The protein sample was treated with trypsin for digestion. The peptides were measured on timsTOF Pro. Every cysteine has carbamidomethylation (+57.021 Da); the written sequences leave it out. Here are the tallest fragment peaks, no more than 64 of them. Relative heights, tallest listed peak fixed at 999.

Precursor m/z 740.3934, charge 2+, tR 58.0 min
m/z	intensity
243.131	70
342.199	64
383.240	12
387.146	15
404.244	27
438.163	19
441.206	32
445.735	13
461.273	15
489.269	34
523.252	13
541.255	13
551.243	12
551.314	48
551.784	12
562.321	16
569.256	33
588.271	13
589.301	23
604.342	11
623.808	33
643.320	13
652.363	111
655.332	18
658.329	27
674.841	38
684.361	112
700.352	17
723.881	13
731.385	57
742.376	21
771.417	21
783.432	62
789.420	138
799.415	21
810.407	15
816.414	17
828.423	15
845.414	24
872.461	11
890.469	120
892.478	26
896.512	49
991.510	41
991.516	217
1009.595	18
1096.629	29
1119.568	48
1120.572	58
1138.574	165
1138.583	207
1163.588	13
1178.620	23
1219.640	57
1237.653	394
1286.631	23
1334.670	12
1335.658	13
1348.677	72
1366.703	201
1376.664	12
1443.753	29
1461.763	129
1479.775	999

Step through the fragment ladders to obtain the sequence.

Precursor neutral mass is 1478.772 Da (m/z 740.3934, charge state 2+).

The y series goes from the C-terminus, and its starting value is water plus a proton (19.018):
y? 404.244: +385.226 = an unassigned stretch
y? 551.314: +147.070 = F
y? 652.363: +101.049 = T
y? 789.420: +137.057 = H
y? 890.469: +101.049 = T
y? 991.516: +101.047 = T
y? 1138.583: +147.067 = F
y? 1237.653: +99.070 = V
y? 1366.703: +129.050 = E
From the end of the y ladder to the whole peptide (MH+): 113.08 = L/I

b series, read from the N-terminus, beginning at a proton (1.007):
b2 243.131: +242.124 = a gap that could be E + L/I, or K + N
b3 342.199: +99.068 = V
b4 489.269: +147.070 = F
b? 828.423: +339.154 = an unassigned stretch
b? 1163.588: +335.165 = an unassigned stretch
From the last b ion to the whole peptide (MH+, less water): 298.18 = an unassigned stretch

Given the precursor mass, the b ion at 1163.588 and the y ion at 404.244 break bonds that are 87.05 apart: S

So far the sequence reads LEVFTTHTFS[298.18], with masses in place of the unread parts. Leu and Ile weigh the same, so both are written L.

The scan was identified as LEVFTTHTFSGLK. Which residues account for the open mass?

298.18: GLK, 298.200 by calculation
Its calculated mass is 1478.777 Da, and the precursor gives 1478.772.

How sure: firm
Peak assignments: 243.131 (b2); 342.199 (b3); 404.244 (y4); 441.206 (int(TTHT)); 445.735 (y8 2+); 461.273 (a4); 489.269 (b4); 551.314 (y5); 652.363 (y6); 658.329 (b12-H2O 2+); 674.841 (y12-H2O 2+); 731.385 (precursor-H2O 2+); 771.417 (y7-H2O); 789.420 (y7); 810.407 (b7-H2O); 828.423 (b7); 872.461 (y8-H2O); 890.469 (y8); 991.516 (y9); 1120.572 (y10-H2O); 1138.583 (y10); 1163.588 (b10); 1219.640 (y11-H2O); 1237.653 (y11); 1348.677 (y12-H2O); 1366.703 (y12); 1479.775 (precursor)